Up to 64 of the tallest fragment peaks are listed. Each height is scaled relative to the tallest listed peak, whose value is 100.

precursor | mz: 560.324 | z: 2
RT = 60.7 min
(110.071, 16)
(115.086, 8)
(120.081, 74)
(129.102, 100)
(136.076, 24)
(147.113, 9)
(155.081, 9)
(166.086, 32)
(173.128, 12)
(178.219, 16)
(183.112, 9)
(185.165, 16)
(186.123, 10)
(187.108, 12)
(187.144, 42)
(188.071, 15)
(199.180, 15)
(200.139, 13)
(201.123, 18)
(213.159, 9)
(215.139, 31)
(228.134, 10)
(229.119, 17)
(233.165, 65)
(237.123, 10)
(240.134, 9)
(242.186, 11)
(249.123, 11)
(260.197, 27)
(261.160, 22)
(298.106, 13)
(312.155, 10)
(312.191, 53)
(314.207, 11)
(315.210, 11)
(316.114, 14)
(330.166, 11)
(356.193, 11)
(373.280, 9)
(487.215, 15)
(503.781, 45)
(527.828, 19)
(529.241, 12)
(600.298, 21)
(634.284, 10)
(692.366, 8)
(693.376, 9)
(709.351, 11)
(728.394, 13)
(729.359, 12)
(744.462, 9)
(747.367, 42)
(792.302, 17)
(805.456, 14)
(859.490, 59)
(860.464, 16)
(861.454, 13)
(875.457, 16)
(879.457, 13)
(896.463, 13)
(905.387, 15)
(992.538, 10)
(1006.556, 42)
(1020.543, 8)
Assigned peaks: 120.081 is F immonium, 233.165 is a_2, 242.186 is y_2-18, 260.197 is y_2, 261.160 is b_2, 373.280 is y_3, 487.215 is DNKE internal, 503.781 is y_8^2, 729.359 is b_6-18, 744.462 is y_6, 747.367 is b_6, 859.490 is y_7, 1006.556 is y_8
Putative peptide: IFDNKEIKL
Match probability: 0.99
Mods: none
Formula: C52H86N12O15
Matched intensity: 34%
Protein: Receptor-type tyrosine-protein phosphatase C (PTPRC, P08575)
Species: Homo sapiens
Order not shown by the fragments: N4-E6, K8-L9

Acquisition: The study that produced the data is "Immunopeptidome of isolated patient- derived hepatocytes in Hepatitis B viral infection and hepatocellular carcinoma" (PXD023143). In terms of species, the sample is from Homo sapiens. Sample details: extract: HLA-I bound peptides (immunoprecipitation). Undigested sample; no protease applied. The mass spectrometer used was Orbitrap Fusion Lumos, with HCD as the fragmentation method.